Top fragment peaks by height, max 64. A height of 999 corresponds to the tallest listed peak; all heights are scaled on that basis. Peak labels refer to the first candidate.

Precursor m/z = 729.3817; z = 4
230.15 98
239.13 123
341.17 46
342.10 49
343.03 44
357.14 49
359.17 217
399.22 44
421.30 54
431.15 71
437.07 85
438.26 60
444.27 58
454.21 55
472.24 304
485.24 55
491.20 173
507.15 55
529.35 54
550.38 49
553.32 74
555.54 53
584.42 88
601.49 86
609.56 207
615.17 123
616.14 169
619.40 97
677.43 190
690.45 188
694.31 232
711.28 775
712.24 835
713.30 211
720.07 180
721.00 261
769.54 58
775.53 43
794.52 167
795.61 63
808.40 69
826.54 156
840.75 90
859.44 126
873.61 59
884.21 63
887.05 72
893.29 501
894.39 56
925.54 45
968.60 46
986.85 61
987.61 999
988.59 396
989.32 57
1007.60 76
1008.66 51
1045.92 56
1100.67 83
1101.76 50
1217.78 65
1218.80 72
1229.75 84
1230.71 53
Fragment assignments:
| m/z | ion |
|---|---|
| 553.32 | y4 |
| 341.17 | y5^2 |
| 794.52 | y6 |
| 893.29 | y7 |
| 1007.60 | y8 |
| 1217.78 | y10 |
| 609.56 | y10^2 |
| 884.21 | y15^2 |
| 859.44 | y22^3 |
| 239.13 | b2 |
| 712.24 | b6 |
| 421.30 | y3-17 |
| 987.61 | y17-18^2 |
| 694.31 | b6-18 |
| 808.40 | b7-18 |
| 713.30 | b6 iso1 |
| 795.61 | y6 iso1 |
| 894.39 | y7 iso1 |
| 1008.66 | y8 iso1 |
Top hit: THTEQN[Deamidated]NPPKPQKPVPLNVLQDQYK, probability 60%; THTEQNN[Deamidated]PPKPQKPVPLNVLQDQYK, probability 20%; THTEQ[Deamidated]NNPPKPQKPVPLNVLQDQYK, probability 10%
The peaks do not settle the modification site.
Species: Saccharomyces cerevisiae

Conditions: The sample under study is from Saccharomyces cerevisiae. Recorded for this sample: material: Snf2-GFP affinity purification; extract: GFP nanobody pull-down, in-gel trypsin digest. Enzyme used for proteolysis: trypsin. Measurements were performed with Orbitrap Fusion as the instrument. Low-resolution MS/MS; allow 0.5 m/z on fragment masses.